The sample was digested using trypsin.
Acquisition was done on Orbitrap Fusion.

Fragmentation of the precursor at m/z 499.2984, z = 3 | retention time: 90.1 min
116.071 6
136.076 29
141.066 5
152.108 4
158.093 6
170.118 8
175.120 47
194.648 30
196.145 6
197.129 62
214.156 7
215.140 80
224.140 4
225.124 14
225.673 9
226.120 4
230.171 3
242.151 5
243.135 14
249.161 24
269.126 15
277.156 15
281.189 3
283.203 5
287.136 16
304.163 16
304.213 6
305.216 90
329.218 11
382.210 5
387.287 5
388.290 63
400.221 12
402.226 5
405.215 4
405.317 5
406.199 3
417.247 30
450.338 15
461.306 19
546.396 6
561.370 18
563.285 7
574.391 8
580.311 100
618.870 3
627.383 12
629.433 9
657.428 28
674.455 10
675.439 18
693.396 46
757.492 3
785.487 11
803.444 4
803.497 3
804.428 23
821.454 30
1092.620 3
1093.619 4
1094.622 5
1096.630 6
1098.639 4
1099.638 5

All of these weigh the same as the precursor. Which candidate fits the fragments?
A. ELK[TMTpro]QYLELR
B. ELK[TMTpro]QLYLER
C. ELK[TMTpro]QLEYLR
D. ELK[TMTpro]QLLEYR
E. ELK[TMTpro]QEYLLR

B: ELK[TMTpro]QLYLER. Matched b and y ions: 8 for A, 10 for B, 8 for C, 8 for D and 7 for E.

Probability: 99%
Peak labels: {"y(1)": 175.120, "y(2)": 304.163, "y(3)": 417.247, "y(4)": 580.311, "y(5)": 693.396, "y(6)": 821.454, "y(7)²⁺": 627.383, "b(2)": 243.135, "b(3)": 675.439, "b(4)": 803.497, "y(1)-NH3": 158.093, "y(2)-NH3": 287.136, "y(3)-NH3": 400.221, "y(4)-NH3": 563.285, "y(6)-H2O": 803.444, "y(6)-NH3": 804.428, "y(6)-H2O²⁺": 402.226, "y(7)-NH3²⁺": 618.870, "b(2)-H2O": 225.124, "b(3)-H2O": 657.428, "b(3)-H2O²⁺": 329.218, "b(4)-H2O": 785.487, "a(2)": 215.140, "int. QL-CO": 214.156, "int. QL": 242.151, "int. LY-CO": 249.161, "int. LY": 277.156, "int. QLY": 405.215, "int. YLE": 406.199, "int. LK[TMTpro]": 546.396, "int. K[TMTpro]Q": 561.370, "int. LK[TMTpro]Q": 674.455, "immonium Y": 136.076, "intact tag": 305.216}